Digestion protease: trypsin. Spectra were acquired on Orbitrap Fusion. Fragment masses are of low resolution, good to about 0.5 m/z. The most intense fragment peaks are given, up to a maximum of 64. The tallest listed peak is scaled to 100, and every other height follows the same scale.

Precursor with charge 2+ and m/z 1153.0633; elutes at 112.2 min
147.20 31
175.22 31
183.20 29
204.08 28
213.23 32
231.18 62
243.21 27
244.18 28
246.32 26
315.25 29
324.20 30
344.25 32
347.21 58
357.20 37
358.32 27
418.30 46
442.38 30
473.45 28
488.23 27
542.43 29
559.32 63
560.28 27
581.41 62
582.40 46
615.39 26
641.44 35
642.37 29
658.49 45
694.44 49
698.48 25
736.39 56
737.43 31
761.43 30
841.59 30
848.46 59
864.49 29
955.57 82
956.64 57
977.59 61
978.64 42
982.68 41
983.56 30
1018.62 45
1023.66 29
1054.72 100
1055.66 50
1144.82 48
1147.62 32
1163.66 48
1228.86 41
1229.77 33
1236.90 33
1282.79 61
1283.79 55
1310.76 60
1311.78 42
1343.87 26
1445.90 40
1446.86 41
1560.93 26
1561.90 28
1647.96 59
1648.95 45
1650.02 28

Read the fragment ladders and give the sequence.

The precursor at m/z 1153.0633 with charge 2+ has a neutral mass of 2304.112 Da.

Series: y; read from: C-terminus; start: water plus a proton (19.018):
y1 175.22: +156.20 = R
y2 246.32: +71.10 = A
y3 347.21: +100.89 = T
y4 418.30: +71.09 = A
y5 581.41: +163.11 = Y
y6 694.44: +113.03 = L/I
y7 841.59: +147.15 = F
y8 955.57: +113.98 = N
y9 1054.72: +99.15 = V
y11 1282.79: +228.07 = a mass that would fit D + L/I, or E + V, or M + P, or N + N
y12 1445.90: +163.11 = Y
y13 1560.93: +115.03 = D
y14 1647.96: +87.03 = S
What is left from the last y ion to MH+: 657.16 = an open gap

b fragments, read from the N-terminus, starting with one proton (1.007):
b2 231.18: +230.17 = a mass that would fit D + D, or E + T, or M + V
b3 344.25: +113.07 = L/I
b4 473.45: +129.20 = E
b6 658.49: +185.04 = a mass that would fit A + N, or G + K/Q
b(n) 1023.66: +365.17 = an open gap

So far the sequence reads (230.17 Da)LE(185.04 Da)SDY(228.07 Da)VNFLYATAR, with masses in place of the unread parts. Mass does not tell L from I, so L stands for either.

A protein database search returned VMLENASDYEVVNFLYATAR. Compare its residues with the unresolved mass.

230.17: VM, 230.109 by calculation
185.04: NA, 185.080 by calculation
228.07: EV, 228.111 by calculation
Its calculated mass is 2304.110 Da, and the precursor gives 2304.112.

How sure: 99%
Fragment matches:
- 175.22: y1
- 246.32: y2
- 347.21: y3
- 418.30: y4
- 581.41: y5
- 694.44: y6
- 841.59: y7
- 955.57: y8
- 1054.72: y9
- 1282.79: y11
- 1445.90: y12
- 1560.93: y13
- 1647.96: y14
- 231.18: b2
- 344.25: b3
- 473.45: b4
- 658.49: b6
- 1023.66: b9
- 213.23: b2-H2O
- 956.64: y8 iso1
- 1055.66: y9 iso1
- 1283.79: y11 iso1
- 1561.90: y13 iso1
- 1648.95: y14 iso1